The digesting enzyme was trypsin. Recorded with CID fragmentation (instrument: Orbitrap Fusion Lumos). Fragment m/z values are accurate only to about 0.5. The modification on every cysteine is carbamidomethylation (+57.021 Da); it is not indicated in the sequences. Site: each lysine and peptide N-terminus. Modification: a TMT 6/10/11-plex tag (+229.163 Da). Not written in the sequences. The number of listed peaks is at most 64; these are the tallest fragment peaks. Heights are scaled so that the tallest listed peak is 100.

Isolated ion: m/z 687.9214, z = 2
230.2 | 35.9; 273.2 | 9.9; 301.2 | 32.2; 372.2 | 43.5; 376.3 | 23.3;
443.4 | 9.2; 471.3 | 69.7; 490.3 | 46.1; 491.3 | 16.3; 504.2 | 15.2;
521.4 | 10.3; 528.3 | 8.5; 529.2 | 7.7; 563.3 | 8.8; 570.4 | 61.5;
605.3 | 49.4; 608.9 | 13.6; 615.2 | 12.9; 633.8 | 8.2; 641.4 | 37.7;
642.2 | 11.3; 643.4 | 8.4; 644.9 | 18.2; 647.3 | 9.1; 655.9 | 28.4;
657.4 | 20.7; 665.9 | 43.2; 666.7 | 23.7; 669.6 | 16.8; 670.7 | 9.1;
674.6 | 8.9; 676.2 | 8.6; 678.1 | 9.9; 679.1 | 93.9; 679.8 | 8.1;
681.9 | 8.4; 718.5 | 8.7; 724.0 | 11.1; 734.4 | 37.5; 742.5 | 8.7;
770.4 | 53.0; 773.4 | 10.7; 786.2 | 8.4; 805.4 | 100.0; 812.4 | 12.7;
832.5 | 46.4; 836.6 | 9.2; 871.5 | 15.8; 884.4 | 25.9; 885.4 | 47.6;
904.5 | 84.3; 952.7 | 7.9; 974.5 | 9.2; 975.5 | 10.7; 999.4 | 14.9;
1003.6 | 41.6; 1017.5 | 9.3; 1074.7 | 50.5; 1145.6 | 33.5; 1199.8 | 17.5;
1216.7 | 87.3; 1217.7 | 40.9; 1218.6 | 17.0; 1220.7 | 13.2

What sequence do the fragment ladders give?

Precursor neutral mass is 1373.828 Da (m/z 687.9214, charge state 2+).

Reading the y ions from the C-terminus, with water plus a proton (19.018) as the start:
y1 376.3: +357.3 = K(+229.16)
y2 504.2: +127.9 = Q
y3 605.3: +101.1 = T
y4 734.4: +129.1 = E
y5 805.4: +71.0 = A
y6 904.5: +99.1 = V
y7 1003.6: +99.1 = V
y8 1074.7: +71.1 = A
Delta (MH+ - last y): 300.1 = A with the terminal +229.16

b-ion ladder, read starting at the N-terminus, from a single proton (1.007):
b1 301.2: +300.2 = A with the terminal +229.16
b2 372.2: +71.0 = A
b3 471.3: +99.1 = V
b4 570.4: +99.1 = V
b5 641.4: +71.0 = A
b6 770.4: +129.0 = E
b7 871.5: +101.1 = T
b8 999.4: +127.9 = Q
Delta mass, final b ion to full peptide (MH+ minus water): 357.4 = K(+229.16)

The peptide that matches is AAVVAETQK, with a calculated mass of 1373.828 Da.

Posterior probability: 99%
Peak annotations:
376.3  y1+
504.2  y2+
605.3  y3+
734.4  y4+
805.4  y5+
904.5  y6+
1003.6  y7+
1074.7  y8+
301.2  b1+
372.2  b2+
471.3  b3+
570.4  b4+
641.4  b5+
770.4  b6+
871.5  b7+
999.4  b8+
273.2  a1+
443.4  a3+
679.1  parent-H2O++
642.2  b5+ M+1